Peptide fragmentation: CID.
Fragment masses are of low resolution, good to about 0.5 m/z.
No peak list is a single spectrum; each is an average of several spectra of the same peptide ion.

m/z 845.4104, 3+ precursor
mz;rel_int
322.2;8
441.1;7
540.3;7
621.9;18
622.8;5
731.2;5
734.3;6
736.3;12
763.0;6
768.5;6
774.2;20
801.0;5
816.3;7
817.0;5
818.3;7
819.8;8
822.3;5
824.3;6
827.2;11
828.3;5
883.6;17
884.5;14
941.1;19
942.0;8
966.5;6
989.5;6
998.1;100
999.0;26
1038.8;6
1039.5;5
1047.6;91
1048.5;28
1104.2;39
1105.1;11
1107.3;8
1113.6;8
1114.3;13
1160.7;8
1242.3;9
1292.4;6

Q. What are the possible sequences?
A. VDILVNNAGGGGPKPFDM[Oxidation]PMADFR
Estimated confidence: 95%

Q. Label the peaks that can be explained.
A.
322.2  y2+
736.3  y6+
1242.3  y10+
734.3  y12++
763.0  y13++
819.8  y15++
941.1  y18++
998.1  y19++
1047.6  y20++
1104.2  y21++
1160.7  y22++
774.2  y22+++
441.1  b4+
540.3  b5+
768.5  b7+
1107.3  b22++
822.3  b8-NH3+
621.9  y10++ or y18-H2O+++
883.6  y7+ or y17++

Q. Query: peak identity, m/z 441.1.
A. What appears at m/z 441.1 is b4+, namely the first 4 residues (VDIL), charge 1+.

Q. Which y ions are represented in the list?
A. y2, y6, y10, y12, y13, y15, y18, y19, y20, y21 and y22.

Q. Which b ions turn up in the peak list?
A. b4, b5, b7 and b22.